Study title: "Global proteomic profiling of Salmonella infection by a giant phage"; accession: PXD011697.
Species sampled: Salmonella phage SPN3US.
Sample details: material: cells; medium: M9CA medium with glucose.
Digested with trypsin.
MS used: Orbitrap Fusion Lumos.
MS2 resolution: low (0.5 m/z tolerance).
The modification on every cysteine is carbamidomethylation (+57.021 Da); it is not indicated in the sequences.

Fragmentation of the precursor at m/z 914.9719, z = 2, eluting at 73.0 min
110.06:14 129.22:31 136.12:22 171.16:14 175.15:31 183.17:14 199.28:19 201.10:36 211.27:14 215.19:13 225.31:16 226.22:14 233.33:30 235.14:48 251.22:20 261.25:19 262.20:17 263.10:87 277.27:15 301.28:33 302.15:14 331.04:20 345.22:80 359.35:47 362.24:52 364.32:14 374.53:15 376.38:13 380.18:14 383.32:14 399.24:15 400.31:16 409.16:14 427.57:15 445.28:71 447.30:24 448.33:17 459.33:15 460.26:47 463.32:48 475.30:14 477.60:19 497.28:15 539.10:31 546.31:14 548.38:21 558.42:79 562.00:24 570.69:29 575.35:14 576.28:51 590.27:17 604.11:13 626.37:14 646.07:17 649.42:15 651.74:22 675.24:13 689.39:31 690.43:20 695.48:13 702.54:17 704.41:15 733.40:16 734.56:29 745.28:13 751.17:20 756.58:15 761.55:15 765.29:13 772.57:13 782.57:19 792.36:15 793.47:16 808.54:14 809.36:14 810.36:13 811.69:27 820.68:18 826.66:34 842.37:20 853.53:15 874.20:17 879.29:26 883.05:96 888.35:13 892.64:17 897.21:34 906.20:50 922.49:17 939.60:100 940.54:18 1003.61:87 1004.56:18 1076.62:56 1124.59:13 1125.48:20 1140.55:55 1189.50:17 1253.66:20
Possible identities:
1. M[Dioxidation]VVTLIHPIAM[Oxidation]DDGLR	very likely, 85%
Modifications: dioxidation on M1 and oxidation on M11
Precursor mass error: +3.8 ppm
Share of listed intensity explained: 35%
Bond coverage: 11 of 15
Ion assignments: imm H 110.06, a1 136.12, y1 175.15, a2 235.14, b2 263.10, y3 345.22, b3 362.24, b4-18 445.28, y4 460.26, b4 463.32, a5 548.38, y5 575.35, b5 576.28, b6 689.39, y13(2+) 734.56, y7 793.47, b7-18 808.54, parent-18(2+) 906.20, y9 1003.61, y9 M+1 1004.56, y10 1140.55, y11 1253.66